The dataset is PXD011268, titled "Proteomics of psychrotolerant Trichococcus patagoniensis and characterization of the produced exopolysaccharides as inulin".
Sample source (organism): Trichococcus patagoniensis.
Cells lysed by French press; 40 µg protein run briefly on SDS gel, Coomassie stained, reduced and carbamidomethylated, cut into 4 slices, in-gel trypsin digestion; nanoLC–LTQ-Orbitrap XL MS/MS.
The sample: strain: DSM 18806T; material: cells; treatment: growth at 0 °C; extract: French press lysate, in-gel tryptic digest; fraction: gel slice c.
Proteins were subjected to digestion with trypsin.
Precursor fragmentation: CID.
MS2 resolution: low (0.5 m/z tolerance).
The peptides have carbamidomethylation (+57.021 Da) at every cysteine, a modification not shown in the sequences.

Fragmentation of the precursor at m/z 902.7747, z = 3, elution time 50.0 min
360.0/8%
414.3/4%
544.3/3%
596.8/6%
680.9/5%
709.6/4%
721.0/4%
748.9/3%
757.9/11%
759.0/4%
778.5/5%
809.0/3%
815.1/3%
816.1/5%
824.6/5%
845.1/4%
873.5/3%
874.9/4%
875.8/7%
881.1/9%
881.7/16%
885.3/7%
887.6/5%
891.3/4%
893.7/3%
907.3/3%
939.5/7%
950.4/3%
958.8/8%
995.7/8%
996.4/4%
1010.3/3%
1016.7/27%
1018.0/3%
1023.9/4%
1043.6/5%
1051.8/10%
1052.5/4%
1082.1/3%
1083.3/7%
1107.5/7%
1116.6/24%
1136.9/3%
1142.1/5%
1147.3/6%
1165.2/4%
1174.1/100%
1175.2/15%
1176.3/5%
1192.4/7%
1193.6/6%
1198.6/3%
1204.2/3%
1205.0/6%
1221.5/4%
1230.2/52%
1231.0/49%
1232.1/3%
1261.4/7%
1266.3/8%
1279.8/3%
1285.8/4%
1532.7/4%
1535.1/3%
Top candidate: M[Oxidation]VIDEADM[Oxidation]TLDLGFLHDVDQIAGR (99%)
Elemental formula: C115H184N30O41S2
Calculated monoisotopic mass: 2705.2677 Da
Precursor mass error: +12.8 ppm
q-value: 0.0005
Organism: Trichococcus patagoniensis
Precursor neutral mass: 2705.302 Da
Order not fixed by the main ion series: T9-D11, L12-L15, H16-D17, V18-D19, Q20-R24
Interpreted peaks: 360.0 -> b3, 544.3 -> y5, 757.9 -> y7, 759.0 -> y7 13C, 885.3 -> y16^2, 958.8 -> y17^2, 1010.3 -> y9, 1016.7 -> y18^2, 1051.8 -> y19^2, 1116.6 -> y20^2, 1174.1 -> y21^2, 1230.2 -> y22^2, 1266.3 -> b11, 1279.8 -> y23^2